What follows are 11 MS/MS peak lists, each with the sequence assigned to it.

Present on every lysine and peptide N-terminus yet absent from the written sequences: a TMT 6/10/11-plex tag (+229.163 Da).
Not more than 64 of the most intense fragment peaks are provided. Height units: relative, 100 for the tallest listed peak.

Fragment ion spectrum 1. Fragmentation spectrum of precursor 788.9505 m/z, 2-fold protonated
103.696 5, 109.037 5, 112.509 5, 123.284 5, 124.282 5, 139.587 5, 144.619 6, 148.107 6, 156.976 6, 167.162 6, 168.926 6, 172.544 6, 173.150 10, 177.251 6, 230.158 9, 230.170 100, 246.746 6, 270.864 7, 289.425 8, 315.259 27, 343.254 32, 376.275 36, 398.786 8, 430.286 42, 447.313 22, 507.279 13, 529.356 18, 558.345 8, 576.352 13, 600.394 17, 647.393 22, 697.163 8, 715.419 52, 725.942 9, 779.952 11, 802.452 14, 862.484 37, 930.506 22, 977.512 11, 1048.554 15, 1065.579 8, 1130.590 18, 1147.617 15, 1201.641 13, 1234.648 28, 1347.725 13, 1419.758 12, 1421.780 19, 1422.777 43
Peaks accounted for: 376.275 y1 +K, 447.313 y2 +A, 576.352 y3 +E, 647.393 y4 +A, 862.484 y6 +SQ, 977.512 y7 +D, 1048.554 y8 +A, 1147.617 y9 +V, 1234.648 y10 +S, 343.254 b1 +L, 430.286 b2 +S, 529.356 b3 +V, 600.394 b4 +A, 715.419 b5 +D, 802.452 b6 +S, 930.506 b7 +Q, 1130.590 b9 +AE, 558.345 y3-H2O, 315.259 a1, 779.952 p-H2O²⁺, 230.170 whole tag
Proposed sequence: LSVADSQAEAK
Match confidence: 0.99

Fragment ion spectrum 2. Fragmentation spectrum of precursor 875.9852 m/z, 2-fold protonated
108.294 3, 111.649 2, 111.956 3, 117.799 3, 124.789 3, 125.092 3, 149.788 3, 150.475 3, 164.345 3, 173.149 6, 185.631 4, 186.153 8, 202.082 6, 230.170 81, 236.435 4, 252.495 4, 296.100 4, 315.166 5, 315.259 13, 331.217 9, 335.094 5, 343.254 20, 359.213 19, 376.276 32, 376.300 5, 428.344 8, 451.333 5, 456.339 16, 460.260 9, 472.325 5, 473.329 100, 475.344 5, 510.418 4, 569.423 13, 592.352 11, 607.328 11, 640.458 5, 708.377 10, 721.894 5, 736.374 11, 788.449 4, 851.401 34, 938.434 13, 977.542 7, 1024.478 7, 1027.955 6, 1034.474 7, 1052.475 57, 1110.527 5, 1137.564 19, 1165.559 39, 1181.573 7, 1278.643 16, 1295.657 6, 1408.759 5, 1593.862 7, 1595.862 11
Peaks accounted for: 376.276 y1 +K, 473.329 y2 +P, 359.213 b1 +E, 460.260 b2 +T, 607.328 b3 +F, 736.374 b4 +E, 851.401 b5 +D, 938.434 b6 +S, 1052.475 b7 +N, 1165.559 b8 +L, 1278.643 b9 +I, 331.217 a1, 708.377 a4, 1024.478 a7, 1137.564 a8, 202.082 int(SN), 315.166 int(SNL), 230.170 whole tag
Proposed sequence: ETFEDSNLIPK
Match confidence: 0.99

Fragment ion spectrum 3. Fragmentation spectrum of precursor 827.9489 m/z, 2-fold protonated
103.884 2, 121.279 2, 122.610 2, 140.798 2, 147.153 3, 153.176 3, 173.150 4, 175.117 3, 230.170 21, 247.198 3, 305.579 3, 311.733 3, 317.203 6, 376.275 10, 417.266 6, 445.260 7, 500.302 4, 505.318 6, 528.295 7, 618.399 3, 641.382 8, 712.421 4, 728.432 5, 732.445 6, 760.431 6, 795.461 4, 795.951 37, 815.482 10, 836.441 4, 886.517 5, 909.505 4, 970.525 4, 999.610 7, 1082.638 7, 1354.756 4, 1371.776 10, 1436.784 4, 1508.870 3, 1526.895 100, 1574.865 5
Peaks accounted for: 376.275 y1 +K, 505.318 y2 +E, 618.399 y3 +I, 732.445 y4 +N, 317.203 b1 +S, 445.260 b2 +Q, 815.482 y5-CH4SO, 886.517 y6-CH4SO, 999.610 y7-CH4SO, 528.295 b3-CH4SO, 641.382 b4-CH4SO, 712.421 b5-CH4SO, 417.266 a2, 795.951 p-CH4SO²⁺, 230.170 whole tag
Proposed sequence: SQM[Oxidation]LAM[Oxidation]NIEK
Match confidence: 0.90

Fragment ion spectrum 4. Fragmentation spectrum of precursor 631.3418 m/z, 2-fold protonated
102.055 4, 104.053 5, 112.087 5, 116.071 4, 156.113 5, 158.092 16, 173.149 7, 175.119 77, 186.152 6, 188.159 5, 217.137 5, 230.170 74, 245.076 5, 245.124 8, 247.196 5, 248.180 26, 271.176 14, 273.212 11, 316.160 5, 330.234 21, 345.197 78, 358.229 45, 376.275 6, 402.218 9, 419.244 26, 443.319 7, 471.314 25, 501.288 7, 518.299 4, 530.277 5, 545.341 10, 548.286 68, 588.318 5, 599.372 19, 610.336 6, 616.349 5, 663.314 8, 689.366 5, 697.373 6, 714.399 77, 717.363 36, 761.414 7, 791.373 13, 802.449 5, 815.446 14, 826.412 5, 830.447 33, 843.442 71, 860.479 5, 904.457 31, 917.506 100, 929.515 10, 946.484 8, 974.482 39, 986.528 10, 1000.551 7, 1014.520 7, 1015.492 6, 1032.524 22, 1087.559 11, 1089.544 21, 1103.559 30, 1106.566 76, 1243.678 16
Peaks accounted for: 175.119 y1 +R, 419.244 y3 +ML, 548.286 y4 +E, 663.314 y5 +D, 791.373 y6 +Q, 904.457 y7 +L, 358.229 b1 +Q, 471.314 b2 +L, 599.372 b3 +Q, 714.399 b4 +D, 843.442 b5 +E, 974.482 b6 +M, 1087.559 b7 +L, 158.092 y1-NH3, 271.176 y2-NH3, 402.218 y3-NH3, 530.277 y4-H2O, 697.373 b4-NH3, 826.412 b5-NH3, 330.234 a1, 443.319 a2, 815.446 a5, 946.484 a6, 245.076 int(DE), 102.055 imm. E, 104.053 imm. M, 112.087 imm. R-NH3, 230.170 whole tag
Proposed sequence: QLQDEMLR
Match confidence: 0.99

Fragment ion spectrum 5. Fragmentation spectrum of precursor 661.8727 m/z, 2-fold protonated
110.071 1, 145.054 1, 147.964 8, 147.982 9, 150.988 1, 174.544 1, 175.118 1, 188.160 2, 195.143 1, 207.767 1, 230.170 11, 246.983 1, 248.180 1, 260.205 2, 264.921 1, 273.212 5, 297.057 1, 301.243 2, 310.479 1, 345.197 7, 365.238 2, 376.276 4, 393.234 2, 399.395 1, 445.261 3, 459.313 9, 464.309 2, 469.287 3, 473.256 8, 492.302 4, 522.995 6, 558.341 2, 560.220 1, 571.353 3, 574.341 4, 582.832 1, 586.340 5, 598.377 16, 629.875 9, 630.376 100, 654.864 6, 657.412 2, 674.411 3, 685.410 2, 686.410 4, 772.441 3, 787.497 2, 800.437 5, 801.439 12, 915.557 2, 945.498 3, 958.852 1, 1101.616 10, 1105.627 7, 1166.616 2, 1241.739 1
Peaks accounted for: 376.276 y1 +K, 345.197 b1 +D, 473.256 b2 +Q, 586.340 b3 +L, 685.410 b4 +V, 800.437 b5 +D, 459.313 y2-CH4SO, 574.341 y3-CH4SO, 445.261 a2, 558.341 a3, 657.412 a4, 772.441 a5, 629.875 p-CH4SO²⁺, 230.170 whole tag
Proposed sequence: DQLVDM[Oxidation]K
Match confidence: 0.90

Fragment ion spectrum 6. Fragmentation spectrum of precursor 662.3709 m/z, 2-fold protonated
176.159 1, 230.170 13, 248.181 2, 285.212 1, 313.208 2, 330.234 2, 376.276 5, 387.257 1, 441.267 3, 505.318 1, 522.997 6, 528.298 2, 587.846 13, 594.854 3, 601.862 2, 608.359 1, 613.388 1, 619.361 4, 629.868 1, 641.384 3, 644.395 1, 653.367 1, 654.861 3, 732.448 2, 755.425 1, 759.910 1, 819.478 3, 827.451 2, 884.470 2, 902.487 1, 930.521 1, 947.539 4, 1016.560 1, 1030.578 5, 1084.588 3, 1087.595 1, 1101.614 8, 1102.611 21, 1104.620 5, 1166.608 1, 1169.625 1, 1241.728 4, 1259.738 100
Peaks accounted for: 376.276 y1 +K, 505.318 y2 +E, 619.361 y3 +N, 732.448 y4 +L, 819.478 y5 +S, 947.539 y6 +Q, 441.267 b2-CH4SO, 528.298 b3-CH4SO, 641.384 b4-CH4SO, 755.425 b5-CH4SO, 884.470 b6-CH4SO, 653.367 p-H2O²⁺, 230.170 whole tag
Proposed sequence: M[Oxidation]QSLNEK
Match confidence: 0.90

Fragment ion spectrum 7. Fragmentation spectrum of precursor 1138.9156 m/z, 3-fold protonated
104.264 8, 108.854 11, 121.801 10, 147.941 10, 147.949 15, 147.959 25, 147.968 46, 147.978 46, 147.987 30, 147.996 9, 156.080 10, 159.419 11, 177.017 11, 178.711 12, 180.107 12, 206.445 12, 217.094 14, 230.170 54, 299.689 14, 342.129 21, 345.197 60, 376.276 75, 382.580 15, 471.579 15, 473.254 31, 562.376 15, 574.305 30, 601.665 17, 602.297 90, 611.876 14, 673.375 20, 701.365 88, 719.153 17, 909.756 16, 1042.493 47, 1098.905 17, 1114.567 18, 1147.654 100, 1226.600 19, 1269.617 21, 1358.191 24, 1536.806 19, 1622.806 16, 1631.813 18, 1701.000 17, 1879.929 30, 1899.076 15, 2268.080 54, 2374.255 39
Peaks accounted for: 376.276 y1 +K, 562.376 y3 +SV, 1147.654 y9, 345.197 b1 +D, 473.254 b2 +Q, 602.297 b3 +E, 701.365 b4 +V, 1042.493 b7 +PED, 1269.617 b9 +VQ, 1879.929 b14, 2268.080 b18, 1226.600 b20²⁺ +PS, 574.305 a3, 673.375 a4, 342.129 int(PED), 230.170 whole tag
Proposed sequence: DQEVPEDVQIRPEDVSSDPSISNSSVK
Match confidence: 0.90

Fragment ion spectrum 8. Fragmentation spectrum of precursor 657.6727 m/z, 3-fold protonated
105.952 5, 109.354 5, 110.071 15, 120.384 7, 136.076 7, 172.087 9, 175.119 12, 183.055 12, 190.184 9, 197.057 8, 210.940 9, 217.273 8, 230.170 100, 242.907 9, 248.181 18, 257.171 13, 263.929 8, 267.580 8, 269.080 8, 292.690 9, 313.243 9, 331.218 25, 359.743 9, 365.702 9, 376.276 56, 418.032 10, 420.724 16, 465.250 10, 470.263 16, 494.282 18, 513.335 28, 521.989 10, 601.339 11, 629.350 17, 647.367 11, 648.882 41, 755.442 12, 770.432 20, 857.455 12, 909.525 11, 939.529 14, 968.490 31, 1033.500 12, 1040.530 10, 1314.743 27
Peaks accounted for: 376.276 y1 +K, 513.335 y2 +H, 257.171 y2²⁺, 292.690 y3²⁺ +A, 755.442 y5 +GN, 939.529 y7 +PS, 470.263 y7²⁺, 331.218 b1 +T, 494.282 b2 +Y, 770.432 b4 +YL, 968.490 b6-CH4SO, 629.350 a3, 110.071 imm. H, 136.076 imm. Y, 230.170 whole tag
Proposed sequence: TYYLM[Oxidation]DPSGNAHK
Match confidence: 0.99

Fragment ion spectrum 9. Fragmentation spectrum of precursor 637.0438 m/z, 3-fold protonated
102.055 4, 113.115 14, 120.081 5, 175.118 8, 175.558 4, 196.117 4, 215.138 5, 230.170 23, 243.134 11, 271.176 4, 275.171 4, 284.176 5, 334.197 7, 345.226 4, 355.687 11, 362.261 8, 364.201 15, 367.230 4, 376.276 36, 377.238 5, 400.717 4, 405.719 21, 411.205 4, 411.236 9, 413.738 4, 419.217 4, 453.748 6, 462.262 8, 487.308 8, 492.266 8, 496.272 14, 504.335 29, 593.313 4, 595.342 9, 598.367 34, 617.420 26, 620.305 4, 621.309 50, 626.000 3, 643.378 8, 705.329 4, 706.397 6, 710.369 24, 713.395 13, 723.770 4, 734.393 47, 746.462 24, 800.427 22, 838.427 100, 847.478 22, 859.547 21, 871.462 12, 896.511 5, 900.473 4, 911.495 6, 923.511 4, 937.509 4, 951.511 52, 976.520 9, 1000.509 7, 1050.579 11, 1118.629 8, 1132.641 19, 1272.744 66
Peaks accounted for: 376.276 y1 +K, 504.335 y2 +Q, 617.420 y3 +L, 746.462 y4 +E, 859.547 y5 +L, 367.230 b1 +H, 496.272 b2 +E, 595.342 b3 +V, 710.369 b4 +D, 355.687 b4²⁺, 838.427 b5 +Q, 951.511 b6 +L, 1050.579 b7 +V, 487.308 y2-NH3, 411.205 b5-NH3²⁺, 923.511 a6, 215.138 int(LE-CO), 243.134 int(LE), 102.055 imm. E, 230.170 whole tag
Proposed sequence: HEVDQLVLELQK
Match confidence: 0.99

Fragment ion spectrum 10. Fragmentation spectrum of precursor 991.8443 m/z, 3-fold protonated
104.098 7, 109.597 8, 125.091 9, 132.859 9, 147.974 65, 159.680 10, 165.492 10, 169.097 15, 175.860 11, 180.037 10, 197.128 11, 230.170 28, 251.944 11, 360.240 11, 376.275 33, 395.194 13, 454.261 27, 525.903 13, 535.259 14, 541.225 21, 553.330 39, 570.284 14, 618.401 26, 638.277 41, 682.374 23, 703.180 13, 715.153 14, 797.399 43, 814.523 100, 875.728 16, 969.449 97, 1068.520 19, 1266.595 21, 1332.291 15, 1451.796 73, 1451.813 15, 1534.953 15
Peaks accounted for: 376.275 y1 +K, 618.401 y3 +EL, 814.523 y5 +PV, 1451.796 y11, 454.261 b2 +SH, 553.330 b3 +V, 682.374 b4 +E, 797.399 b5 +D, 969.449 b7 +GD, 1068.520 b8 +V, 570.284 b9²⁺ +A, 169.097 int(PA), 197.128 int(PV), 395.194 int(PPAE), 541.225 int(PAEQD), 638.277 int(PPAEQD), 230.170 whole tag
Proposed sequence: SHVEDGDVAGSPAAPPAEQDPVELK
Match confidence: 0.90

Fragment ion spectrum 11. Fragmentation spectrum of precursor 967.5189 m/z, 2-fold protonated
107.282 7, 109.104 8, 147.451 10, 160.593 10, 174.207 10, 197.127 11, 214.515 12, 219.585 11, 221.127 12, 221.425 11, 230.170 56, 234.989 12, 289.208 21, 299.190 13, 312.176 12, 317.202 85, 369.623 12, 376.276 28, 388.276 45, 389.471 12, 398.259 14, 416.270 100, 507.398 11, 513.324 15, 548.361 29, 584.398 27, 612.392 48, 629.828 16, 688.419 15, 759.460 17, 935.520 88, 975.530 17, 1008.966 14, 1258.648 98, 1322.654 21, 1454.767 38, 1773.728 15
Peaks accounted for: 376.276 y1 +K, 548.361 y3 +AT, 1322.654 y11, 317.202 b1 +S, 416.270 b2 +V, 513.324 b3 +P, 612.392 b4 +V, 688.419 y5-CH4SO, 759.460 y6-CH4SO, 975.530 y8-CH4SO, 1258.648 y11-CH4SO, 1454.767 y13-CH4SO, 398.259 b2-H2O, 289.208 a1, 388.276 a2, 584.398 a4, 935.520 p-CH4SO²⁺, 197.127 int(VP), 230.170 whole tag
Proposed sequence: SVPVPGESEAGM[Oxidation]ATK
Match confidence: 0.90

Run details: The sample was prepared from Canis lupus familiaris. APEX2 biotin-phenol labelling, SP3 digestion with trypsin, TMT10plex labelling, high-pH fractionation into 6 fractions, nanoLC on Orbitrap Fusion Lumos, data-dependent acquisition. Peptides were produced with trypsin as the protease. Instrument | Orbitrap Fusion Lumos.